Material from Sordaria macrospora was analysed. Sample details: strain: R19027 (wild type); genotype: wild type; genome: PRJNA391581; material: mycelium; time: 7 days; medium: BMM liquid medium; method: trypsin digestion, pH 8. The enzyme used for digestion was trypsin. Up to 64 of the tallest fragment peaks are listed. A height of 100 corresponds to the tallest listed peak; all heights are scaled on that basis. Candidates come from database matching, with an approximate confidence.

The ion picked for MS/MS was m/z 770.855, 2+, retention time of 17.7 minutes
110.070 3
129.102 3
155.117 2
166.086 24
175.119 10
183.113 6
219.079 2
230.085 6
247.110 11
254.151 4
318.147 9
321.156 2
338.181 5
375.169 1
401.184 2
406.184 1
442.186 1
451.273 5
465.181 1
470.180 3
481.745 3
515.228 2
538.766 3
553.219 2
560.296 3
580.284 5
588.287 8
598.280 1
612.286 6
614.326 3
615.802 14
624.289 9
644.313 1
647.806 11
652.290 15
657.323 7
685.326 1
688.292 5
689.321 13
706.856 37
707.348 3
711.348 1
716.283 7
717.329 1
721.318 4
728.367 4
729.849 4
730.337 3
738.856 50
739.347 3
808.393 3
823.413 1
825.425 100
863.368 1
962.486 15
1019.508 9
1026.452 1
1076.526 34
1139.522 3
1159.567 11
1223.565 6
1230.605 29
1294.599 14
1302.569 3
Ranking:
1) VM(+15.99)AM(+15.99)GGHPNYLYR	almost certain, 99%
Modifications: oxidation on M2 and oxidation on M4
Chemical formula: C67H101N19O19S2
Matched intensity: 77%
Bond coverage: 12 of 12
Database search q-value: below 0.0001
Protein: Protein phosphatase PP2A regulatory subunit A (SMACR_01919, A0A8S8ZHQ9)
Residues: 485-497
Species: Sordaria macrospora
Measured neutral mass: 1539.695 Da
Assignments: H immonium (110.070); y1 (175.119); b2-CH4SO (183.113); int. M(+15.99)A (219.079); b2 (247.110); b3-CH4SO (254.151); b3 (318.147); y2-NH3 (321.156); y2 (338.181); int. PNY (375.169); b4-CH4SO (401.184); int. GHPN (406.184); y3 (451.273); b4 (465.181); y7++ (481.745); b6-CH4SO (515.228); y9++ (538.766); y10-CH4SO++ (580.284); y10++ (612.286); y4 (614.326); y11-CH4SO++ (615.802); y11++ (647.806); b7-CH4SO (652.290); a7 (688.292); y12-CH4SO++ (689.321); y5-NH3 (711.348); b7 (716.283); y12++ (721.318); y5 (728.367); prec-CH4SO++ (738.856); y6-NH3 (808.393); y6 (825.425); y7 (962.486); y8 (1019.508); y9 (1076.526); b11-CH4SO (1139.522); y10-CH4SO (1159.567); y10 (1223.565); y11-CH4SO (1230.605); y11 (1294.599)